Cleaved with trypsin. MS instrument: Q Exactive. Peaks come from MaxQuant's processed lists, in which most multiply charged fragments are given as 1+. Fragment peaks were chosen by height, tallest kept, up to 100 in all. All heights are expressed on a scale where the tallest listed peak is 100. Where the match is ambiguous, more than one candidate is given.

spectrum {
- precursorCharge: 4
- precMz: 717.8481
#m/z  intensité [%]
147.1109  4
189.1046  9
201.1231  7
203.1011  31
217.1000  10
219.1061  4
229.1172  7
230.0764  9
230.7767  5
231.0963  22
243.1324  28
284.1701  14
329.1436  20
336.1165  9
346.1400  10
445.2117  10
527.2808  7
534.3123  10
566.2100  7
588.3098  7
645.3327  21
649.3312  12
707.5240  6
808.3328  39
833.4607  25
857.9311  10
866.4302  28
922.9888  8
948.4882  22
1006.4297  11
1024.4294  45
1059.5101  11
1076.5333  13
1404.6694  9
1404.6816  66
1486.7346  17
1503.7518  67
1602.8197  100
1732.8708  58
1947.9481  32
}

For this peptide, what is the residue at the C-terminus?
Lysine, i.e. K.

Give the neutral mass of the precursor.
2867.363 Da = 4 × (m/z − 1.00728).

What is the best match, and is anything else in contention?
TEYGDLELCIEVVDNVQDAIDHIHK - very high, 99%

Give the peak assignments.
  147.1109 y1
  189.1046 internal LC-28
  201.1231 internal DL-28
  203.1011 a2
  217.1000 internal LC
  229.1172 internal DL
  230.0764 internal DN
  231.0963 b2
  243.1324 internal LE
  284.1701 y2
  329.1436 internal VDN
  336.1165 internal YGD
  346.1400 internal ELC
  445.2117 internal CIEV
  534.3123 y4
  566.2100 b5
  588.3098 y10^2
  645.3327 y11^2
  649.3312 y5
  808.3328 b7
  833.4607 y7
  857.9311 y15-17^2
  866.4302 y15^2
  948.4882 y8
  1024.4294 b9
  1059.5101 y9-17
  1076.5333 y9
  1404.6816 y12
  1486.7346 y13-17
  1503.7518 y13
  1602.8197 y14
  1947.9481 y17

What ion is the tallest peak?
The m/z 1602.8197 peak is y14, meaning the last 14 residues (VVDNVQDAIDHIHK), charge 1+.

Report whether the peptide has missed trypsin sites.
Count: 0.